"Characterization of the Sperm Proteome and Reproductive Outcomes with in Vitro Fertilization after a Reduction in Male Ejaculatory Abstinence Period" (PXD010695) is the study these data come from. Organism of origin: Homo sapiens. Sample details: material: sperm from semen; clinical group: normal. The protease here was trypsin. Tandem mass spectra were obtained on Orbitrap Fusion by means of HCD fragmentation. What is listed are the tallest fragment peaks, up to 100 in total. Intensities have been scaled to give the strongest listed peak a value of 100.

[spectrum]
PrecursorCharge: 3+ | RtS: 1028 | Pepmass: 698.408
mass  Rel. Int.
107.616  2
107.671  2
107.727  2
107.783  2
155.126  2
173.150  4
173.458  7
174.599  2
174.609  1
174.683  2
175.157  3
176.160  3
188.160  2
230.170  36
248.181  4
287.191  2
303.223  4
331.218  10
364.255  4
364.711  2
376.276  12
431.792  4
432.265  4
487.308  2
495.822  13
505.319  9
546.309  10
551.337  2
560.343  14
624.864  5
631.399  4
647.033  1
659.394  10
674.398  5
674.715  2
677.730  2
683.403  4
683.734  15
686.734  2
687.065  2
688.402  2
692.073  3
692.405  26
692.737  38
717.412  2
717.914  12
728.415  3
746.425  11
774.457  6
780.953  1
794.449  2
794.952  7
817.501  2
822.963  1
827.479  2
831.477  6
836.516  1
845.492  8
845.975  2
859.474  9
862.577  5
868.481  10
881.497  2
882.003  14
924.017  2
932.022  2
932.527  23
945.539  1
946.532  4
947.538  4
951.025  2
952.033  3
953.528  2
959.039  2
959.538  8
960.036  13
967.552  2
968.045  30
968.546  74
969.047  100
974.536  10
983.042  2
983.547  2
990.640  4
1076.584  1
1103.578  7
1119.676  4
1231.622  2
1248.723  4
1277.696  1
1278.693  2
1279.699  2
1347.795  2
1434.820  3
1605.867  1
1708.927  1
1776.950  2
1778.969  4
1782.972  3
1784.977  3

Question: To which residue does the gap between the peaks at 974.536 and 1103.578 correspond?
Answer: The residue mass of glutamate (E) is 129.043, which matches the gap of 129.042.

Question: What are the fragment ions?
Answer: 376.276: y1, 505.319: y2, 862.577: y3, 431.792: y3(2+), 990.640: y4, 495.822: y4(2+), 1119.676: y5, 560.343: y5(2+), 1248.723: y6, 624.864: y6(2+), 1347.795: y7, 674.398: y7(2+), 1434.820: y8, 717.914: y8(2+), 774.457: y9(2+), 831.477: y10(2+), 882.003: y11(2+), 331.218: b1, 432.265: b2, 546.309: b3, 659.394: b4, 746.425: b5, 845.492: b6, 974.536: b7, 1103.578: b8, 794.952: b10(2+), 859.474: b11(2+), 487.308: y2-H2O, 551.337: y5-H2O(2+), 822.963: y10-NH3(2+), 728.415: b5-H2O, 827.479: b6-H2O, 303.223: a1, 631.399: a4, 817.501: a6, 692.405: precursor-H2O(3+), 692.737: precursor-NH3(3+), 230.170: whole tag

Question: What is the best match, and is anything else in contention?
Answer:
1. (tmt)-TTNLSVEEQK(tmt)EK(tmt) (high, 99%)

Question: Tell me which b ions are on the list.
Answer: b1, b2, b3, b4, b5, b6, b7, b8, b10 and b11.

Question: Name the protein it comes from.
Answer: Polypeptide N-acetylgalactosaminyltransferase 3 (GALNT3, Q14435), residues 130 to 141.